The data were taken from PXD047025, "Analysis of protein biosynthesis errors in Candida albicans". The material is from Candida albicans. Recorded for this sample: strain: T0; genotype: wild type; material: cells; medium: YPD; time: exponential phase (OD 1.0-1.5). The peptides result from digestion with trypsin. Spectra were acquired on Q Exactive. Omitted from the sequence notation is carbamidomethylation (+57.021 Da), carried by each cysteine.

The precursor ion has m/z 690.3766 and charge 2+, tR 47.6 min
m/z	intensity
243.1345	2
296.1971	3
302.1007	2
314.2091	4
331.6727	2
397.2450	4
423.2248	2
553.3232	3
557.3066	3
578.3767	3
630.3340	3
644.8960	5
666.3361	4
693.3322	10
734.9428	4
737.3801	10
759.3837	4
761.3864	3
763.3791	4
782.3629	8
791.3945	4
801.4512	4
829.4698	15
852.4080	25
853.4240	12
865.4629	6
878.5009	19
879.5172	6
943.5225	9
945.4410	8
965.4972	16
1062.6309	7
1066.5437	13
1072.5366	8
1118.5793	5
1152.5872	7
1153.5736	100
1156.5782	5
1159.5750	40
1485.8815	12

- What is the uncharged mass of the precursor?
  In daltons, 1378.739, from (m/z − 1.00728) × 2.

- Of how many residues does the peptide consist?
  Residues: 12.

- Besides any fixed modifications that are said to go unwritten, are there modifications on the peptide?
  Yes. On the peptide: deamidation on N6.

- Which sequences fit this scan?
  LISTIN(+0.98)ANYIEK (99%)

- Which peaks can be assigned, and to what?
  243.1345: int IE | 296.1971: b(3)-H2O+ | 314.2091: b(3)+ | 397.2450: b(4)-H2O+ | 666.3361: y(5)+ | 737.3801: y(6)+ | 852.4080: y(7)+ | 965.4972: y(8)+ | 1066.5437: y(9)+ | 1153.5736: y(10)+

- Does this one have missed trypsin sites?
  There are none.

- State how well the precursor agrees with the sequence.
  Calculation gives m/z 690.3745, hence an error of +3.1 ppm.